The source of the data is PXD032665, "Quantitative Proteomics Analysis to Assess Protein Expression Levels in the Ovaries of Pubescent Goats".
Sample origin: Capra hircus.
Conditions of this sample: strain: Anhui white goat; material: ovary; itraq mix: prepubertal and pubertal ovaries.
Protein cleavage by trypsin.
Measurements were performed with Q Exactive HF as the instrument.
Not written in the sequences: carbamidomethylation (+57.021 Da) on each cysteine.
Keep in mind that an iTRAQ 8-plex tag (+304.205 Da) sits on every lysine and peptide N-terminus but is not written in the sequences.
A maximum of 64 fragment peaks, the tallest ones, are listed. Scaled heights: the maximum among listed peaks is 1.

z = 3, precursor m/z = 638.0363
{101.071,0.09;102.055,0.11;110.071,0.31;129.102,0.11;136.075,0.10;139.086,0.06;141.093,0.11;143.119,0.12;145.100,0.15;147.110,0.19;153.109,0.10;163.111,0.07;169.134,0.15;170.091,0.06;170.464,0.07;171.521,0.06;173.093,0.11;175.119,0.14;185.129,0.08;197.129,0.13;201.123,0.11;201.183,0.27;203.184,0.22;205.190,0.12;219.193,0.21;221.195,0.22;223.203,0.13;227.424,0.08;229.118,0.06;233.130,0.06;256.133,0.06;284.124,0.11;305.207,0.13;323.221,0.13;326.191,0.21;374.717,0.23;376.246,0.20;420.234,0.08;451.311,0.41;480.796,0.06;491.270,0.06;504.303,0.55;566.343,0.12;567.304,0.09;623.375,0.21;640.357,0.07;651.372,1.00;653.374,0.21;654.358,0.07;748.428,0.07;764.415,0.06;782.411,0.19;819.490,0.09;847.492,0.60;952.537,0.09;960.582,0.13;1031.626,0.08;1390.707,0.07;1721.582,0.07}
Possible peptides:
- AQFPVIAVESDK | 99%
Monoisotopic mass: 1911.0927 Da | Matched intensity: 50% | Bond coverage: 11 of 11 | Stretches of unproven order: none
Fragment matches:
{101.071,0.09 = immonium Q;102.055,0.11 = immonium E;110.071,0.31 = ?;129.102,0.11 = ?;136.075,0.10 = ?;139.086,0.06 = ?;141.093,0.11 = ?;143.119,0.12 = ?;145.100,0.15 = ?;147.110,0.19 = ?;153.109,0.10 = ?;163.111,0.07 = ?;169.134,0.15 = PV-28 internal;170.091,0.06 = ?;170.464,0.07 = ?;171.521,0.06 = ?;173.093,0.11 = ?;175.119,0.14 = ?;185.129,0.08 = IA internal;197.129,0.13 = PV internal;201.123,0.11 = VE-28 internal;201.183,0.27 = ?;203.184,0.22 = ?;205.190,0.12 = ?;219.193,0.21 = ?;221.195,0.22 = ?;223.203,0.13 = ?;227.424,0.08 = ?;229.118,0.06 = VE internal;233.130,0.06 = ?;256.133,0.06 = ?;284.124,0.11 = ?;305.207,0.13 = ?;323.221,0.13 = ?;326.191,0.21 = ?;374.717,0.23 = ?;376.246,0.20 = b1;420.234,0.08 = ?;451.311,0.41 = y1;480.796,0.06 = ?;491.270,0.06 = ?;504.303,0.55 = b2;566.343,0.12 = y2;567.304,0.09 = ?;623.375,0.21 = a3;640.357,0.07 = ?;651.372,1.00 = b3;653.374,0.21 = y3;654.358,0.07 = ?;748.428,0.07 = b4;764.415,0.06 = y4-18;782.411,0.19 = y4;819.490,0.09 = ?;847.492,0.60 = b5;952.537,0.09 = y6;960.582,0.13 = b6;1031.626,0.08 = b7;1390.707,0.07 = ?;1721.582,0.07 = ?}